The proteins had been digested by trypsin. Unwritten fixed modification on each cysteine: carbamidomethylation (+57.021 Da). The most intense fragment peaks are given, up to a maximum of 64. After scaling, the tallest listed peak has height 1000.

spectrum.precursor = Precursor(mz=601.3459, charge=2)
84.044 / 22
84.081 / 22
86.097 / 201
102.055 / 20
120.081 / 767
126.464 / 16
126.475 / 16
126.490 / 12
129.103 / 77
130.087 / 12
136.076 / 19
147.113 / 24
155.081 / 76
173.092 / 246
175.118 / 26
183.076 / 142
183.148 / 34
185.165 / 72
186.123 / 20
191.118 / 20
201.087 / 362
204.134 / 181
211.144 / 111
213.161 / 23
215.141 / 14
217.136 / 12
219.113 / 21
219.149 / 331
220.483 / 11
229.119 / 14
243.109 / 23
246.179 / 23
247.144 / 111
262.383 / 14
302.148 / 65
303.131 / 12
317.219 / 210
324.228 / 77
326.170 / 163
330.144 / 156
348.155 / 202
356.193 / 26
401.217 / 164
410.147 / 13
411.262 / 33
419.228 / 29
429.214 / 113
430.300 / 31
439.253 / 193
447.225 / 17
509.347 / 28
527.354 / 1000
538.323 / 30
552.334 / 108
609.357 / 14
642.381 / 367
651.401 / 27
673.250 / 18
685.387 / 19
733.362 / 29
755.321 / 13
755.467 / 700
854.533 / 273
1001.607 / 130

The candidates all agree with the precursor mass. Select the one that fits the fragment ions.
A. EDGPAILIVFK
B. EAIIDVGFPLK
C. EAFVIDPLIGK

Candidate C.

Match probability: 0.99
Annotation: y5 527.354, immonium F 120.081, y7 755.467, y6 642.381, b2 201.087, int. FV-CO 219.149, y8 854.533, a2 173.092, y3 317.219, b3 348.155, immonium L/I 86.097, int. IDPL 439.253, y2 204.134, int. IDP 326.170, b3-H2O 330.144, b2-H2O 183.076, y9 1001.607, b4-H2O 429.214, int. FV 247.144, int. PL 211.144, int. PLI 324.228, y1-H2O 129.103, int. VI-CO 185.165, int. PL-CO 183.148, y4 430.300, a4 419.228, y1 147.113, int. VI 213.161, immonium K-NH3 84.081, immonium E-H2O 84.044, int. AF 219.113, y2-H2O 186.123, a1 102.055, int. AF-CO 191.118, b4 447.225, int. ID 229.119, y1-NH3 130.087